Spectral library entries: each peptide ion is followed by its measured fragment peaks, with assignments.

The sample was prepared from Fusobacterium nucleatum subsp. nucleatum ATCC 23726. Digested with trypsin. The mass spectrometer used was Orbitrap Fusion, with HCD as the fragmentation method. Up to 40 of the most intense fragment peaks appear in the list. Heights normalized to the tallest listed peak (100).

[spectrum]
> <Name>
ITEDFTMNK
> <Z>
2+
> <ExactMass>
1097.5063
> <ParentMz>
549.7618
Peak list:
* 116.071 16
* 120.081 42 imm(F)
* 129.102 100 y1-H2O
* 130.086 20 y1-NH3
* 136.076 71
* 142.123 12
* 143.082 10
* 147.113 28 y1
* 155.082 13
* 161.092 11
* 173.452 14
* 175.119 17
* 187.144 23 a2
* 197.129 10 b2-H2O
* 199.181 44
* 227.103 13
* 227.176 20
* 248.161 12
* 250.119 27
* 258.146 9
* 261.156 19 y2
* 335.193 10
* 356.146 17
* 357.178 10
* 392.197 13 y3
* 450.221 11
* 455.213 10
* 493.245 11 y4
* 544.271 12
* 632.336 12
* 640.314 10 y5
* 686.291 9
* 748.375 11
* 755.340 11 y6
* 818.410 17
* 819.412 19
* 835.365 13
* 884.385 10 y7
* 985.432 14 y8
* 1086.532 16
Posterior probability: 0.99

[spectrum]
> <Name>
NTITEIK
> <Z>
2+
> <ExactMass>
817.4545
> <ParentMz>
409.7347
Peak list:
* 88.039 14
* 102.055 10 imm(E)
* 110.071 32
* 120.081 18
* 129.066 26
* 129.102 94 y1-H2O
* 130.086 55 y1-NH3
* 136.076 47
* 143.082 35
* 147.113 97 y1
* 169.134 11
* 170.093 12
* 171.077 34
* 175.119 27
* 187.145 33
* 188.103 39 a2
* 197.129 67
* 198.088 19 b2-H2O
* 203.103 20
* 204.135 10
* 207.113 14
* 215.139 28
* 216.098 21 b2
* 225.124 18
* 231.098 71
* 238.156 9
* 242.187 13 y2-H2O
* 246.157 12
* 251.103 15
* 260.198 100 y2
* 267.134 13
* 283.177 13
* 284.161 13
* 308.161 11
* 326.172 39 internal ITE-H2O
* 344.183 21 internal ITE
* 371.230 33 y3-H2O
* 389.241 13 y3
* 490.288 78 y4
* 603.371 20 y5
Posterior probability: 0.99

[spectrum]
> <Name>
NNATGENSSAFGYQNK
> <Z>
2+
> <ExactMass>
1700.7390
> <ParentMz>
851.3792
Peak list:
* 147.113 11 y1
* 184.072 27
* 195.040 11
* 201.098 9 a2
* 212.067 41 b2-NH3
* 226.119 9
* 229.093 100 b2
* 241.094 6
* 244.130 8 y2-NH3
* 261.156 34 y2
* 266.078 14
* 282.120 7 b3-H2O
* 283.104 30 b3-NH3
* 292.130 7 internal YQ
* 300.131 58 b3
* 349.152 7 internal GYQ
* 350.135 14
* 356.157 7
* 366.142 8
* 367.126 7
* 371.205 22 y3-H2O
* 372.189 31 y3-NH3
* 384.152 11 b4-NH3
* 389.215 20 y3
* 401.179 7 b4
* 407.266 7
* 552.279 18 y4
* 591.315 9
* 609.302 59 y5
* 739.344 7 y6-NH3
* 756.370 45 y6
* 827.408 23 y7
* 914.440 20 y8
* 1001.472 21 y9
* 1098.489 8 y10-NH3
* 1115.514 23 y10
* 1244.561 8 y11
* 1284.557 7 y12-NH3
* 1301.580 24 y12
* 1402.627 15 y13
Posterior probability: 0.99

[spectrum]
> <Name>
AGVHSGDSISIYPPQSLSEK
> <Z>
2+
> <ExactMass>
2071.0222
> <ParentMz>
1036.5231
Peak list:
* 175.119 8
* 225.098 10 internal HS
* 226.119 8 internal PQ
* 294.181 8
* 323.172 10 internal PPQ
* 337.199 15 a4
* 363.188 14 y3
* 365.194 19 b4
* 392.196 12
* 410.204 11 internal PPQS
* 450.272 14
* 452.226 13 b5
* 456.174 11
* 474.184 9
* 523.289 9 internal PPQSL
* 563.304 12 y5
* 624.276 12 b7
* 626.279 8
* 693.297 9 b8-H2O
* 711.306 10 b8
* 739.365 8
* 757.375 8
* 788.416 20 y7
* 806.380 11 b9-H2O
* 824.391 10 b9
* 867.458 12 y8-H2O
* 885.470 100 y8
* 892.454 10
* 893.416 16 b10-H2O
* 911.425 11 b10
* 1006.498 16 b11-H2O
* 1024.507 10 b11
* 1048.533 18 y9
* 1064.587 9
* 1084.493 9
* 1187.570 22 b12
* 1248.645 7 y11
* 1368.703 11
* 1407.688 8
* 1449.705 17
Posterior probability: 0.99

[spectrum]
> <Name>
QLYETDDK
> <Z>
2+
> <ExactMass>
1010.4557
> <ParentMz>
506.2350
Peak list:
* 110.072 14
* 120.081 9
* 129.103 44 y1-H2O
* 130.087 26 y1-NH3
* 136.076 100 imm(Y)
* 141.066 15
* 147.113 39 y1
* 159.077 29
* 175.119 32
* 186.088 10
* 187.072 20
* 196.145 47
* 197.129 43
* 200.140 9
* 214.156 28 a2
* 224.140 31 b2-H2O
* 226.119 12
* 244.130 10 y2-H2O
* 261.157 10
* 262.141 65 y2
* 265.119 15 internal YE-CO
* 272.136 14
* 293.114 18 internal YE
* 377.168 17 y3
* 387.204 9 b3-H2O
* 446.182 10
* 454.694 29
* 455.190 12
* 467.193 9
* 475.705 13
* 476.199 21
* 478.216 38 y4
* 484.711 41
* 494.194 13
* 524.259 66
* 589.248 18 y5-H2O
* 607.259 24 y5
* 655.300 12
* 770.324 23 y6
* 826.364 13
Posterior probability: 0.99

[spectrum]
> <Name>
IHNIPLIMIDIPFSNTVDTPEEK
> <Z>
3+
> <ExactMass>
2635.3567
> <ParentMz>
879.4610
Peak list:
* 173.451 35
* 199.181 16 internal LI-CO
* 211.144 18 internal IP
* 217.134 60 internal PF-CO
* 227.176 16 internal LI
* 245.130 35 internal PF
* 251.151 53 b2
* 258.145 15 y2-H2O
* 276.156 24 y2
* 324.229 19 internal IPL
* 332.161 15 internal PFS
* 356.146 16 internal PEE
* 360.159 35 internal MID
* 365.194 95 b3
* 393.189 18
* 450.284 23 a4
* 466.774 15 b8(2+)
* 478.278 100 b4
* 502.252 91 y4
* 575.331 14 b5
* 603.300 64 y5
* 650.363 16
* 682.322 14 y12(2+)
* 683.382 39 internal PLIMID
* 688.416 62 b6
* 718.327 40 y6
* 761.349 15
* 801.501 88 b7
* 817.396 18 y7
* 819.458 17
* 846.485 50
* 918.444 19 y8
* 932.541 54 b8
* 1032.487 21 y9
* 1119.519 40 y10
* 1160.651 64 b10
* 1266.586 18 y11
* 1273.734 18 b11
* 1346.627 17
* 1363.639 81 y12
Posterior probability: 0.99